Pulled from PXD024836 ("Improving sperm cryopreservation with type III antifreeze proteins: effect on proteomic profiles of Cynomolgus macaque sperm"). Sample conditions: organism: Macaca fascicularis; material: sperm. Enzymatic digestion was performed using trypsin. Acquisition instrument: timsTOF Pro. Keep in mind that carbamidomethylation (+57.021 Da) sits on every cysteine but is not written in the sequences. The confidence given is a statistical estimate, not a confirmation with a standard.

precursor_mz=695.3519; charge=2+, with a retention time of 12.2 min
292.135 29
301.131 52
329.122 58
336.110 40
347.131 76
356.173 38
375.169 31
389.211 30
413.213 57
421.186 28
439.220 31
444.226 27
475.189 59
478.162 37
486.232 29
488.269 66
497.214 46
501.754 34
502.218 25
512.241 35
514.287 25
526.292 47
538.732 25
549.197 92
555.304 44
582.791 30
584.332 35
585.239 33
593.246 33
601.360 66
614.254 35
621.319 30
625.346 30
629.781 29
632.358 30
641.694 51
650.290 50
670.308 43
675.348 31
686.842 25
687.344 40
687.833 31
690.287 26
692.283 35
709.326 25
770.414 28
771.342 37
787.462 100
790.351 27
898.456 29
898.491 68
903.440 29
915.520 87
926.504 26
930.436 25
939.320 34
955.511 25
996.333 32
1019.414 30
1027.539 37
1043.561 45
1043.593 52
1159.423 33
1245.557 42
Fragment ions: y3 +NQK = 389.21, y5 +IV = 601.36, y7 +SV = 787.46, y8 +Q = 915.52, y9 +Q = 1043.59, b3 +CSV = 347.13, b4 +Q = 475.19, b6 +QS = 690.29, y5-NH3 = 584.33, y8-NH3 = 898.49, b3-H2O = 329.12, b5-H2O = 585.24, b7-H2O = 771.34, p-NH3++ = 686.84, p-NH3++ M+1 = 687.34
Assignment: CSVQQSVIVNQK
ID confidence: very strong
Mods: only the fixed ones | Elemental formula: C57H100N18O20S | Calculated monoisotopic mass: 1388.7082 Da | Matched intensity: 31% | Measured neutral mass: 1388.689 Da | Residues the ladder does not order: C1-V3, I8-V9, N10-K12